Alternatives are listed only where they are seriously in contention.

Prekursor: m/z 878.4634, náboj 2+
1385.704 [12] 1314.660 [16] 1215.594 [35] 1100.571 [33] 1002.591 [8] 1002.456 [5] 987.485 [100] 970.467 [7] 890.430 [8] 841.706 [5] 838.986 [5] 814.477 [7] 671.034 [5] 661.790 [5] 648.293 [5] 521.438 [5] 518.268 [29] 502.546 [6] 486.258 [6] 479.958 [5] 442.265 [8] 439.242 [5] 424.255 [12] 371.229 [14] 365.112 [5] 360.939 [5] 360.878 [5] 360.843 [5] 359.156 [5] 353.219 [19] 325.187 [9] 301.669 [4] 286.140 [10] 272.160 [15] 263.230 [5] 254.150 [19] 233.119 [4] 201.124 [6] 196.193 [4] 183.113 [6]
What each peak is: 518.268 -> y5+, 890.430 -> y9+, 987.485 -> y10+ +P, 1100.571 -> y11+ +I, 1215.594 -> y12+ +D, 1314.660 -> y13+ +V, 1385.704 -> y14+ +A, 272.160 -> b3+ +AVT, 371.229 -> b4+ +V, 442.265 -> b5+ +A, 970.467 -> y10-NH3+, 254.150 -> b3-H2O+, 353.219 -> b4-H2O+, 424.255 -> b5-H2O+, 183.113 -> internal-VT-H2O, 201.124 -> internal-VT, 286.140 -> internal-AVD
Candidate: AVTVAVDIPSGLDATNGR
Confidence in the match: 0.90
PTMs: none; Precursor mass error: -2.3 ppm; From protein: Bifunctional NAD(P)H-hydrate repair enzyme (nnrE, Q8KD16); Protein positions: 173-190; Taxon: Chlorobaculum tepidum; Neutral mass: 1754.912 Da

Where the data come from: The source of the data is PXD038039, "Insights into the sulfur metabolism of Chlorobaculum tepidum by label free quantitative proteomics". This one is from Chlorobaculum tepidum TLS. Sample conditions: material: whole cell lysate; time: 40 hours post incubation. Proteins were proteolysed with trypsin. For these spectra the fragmentation method was HCD.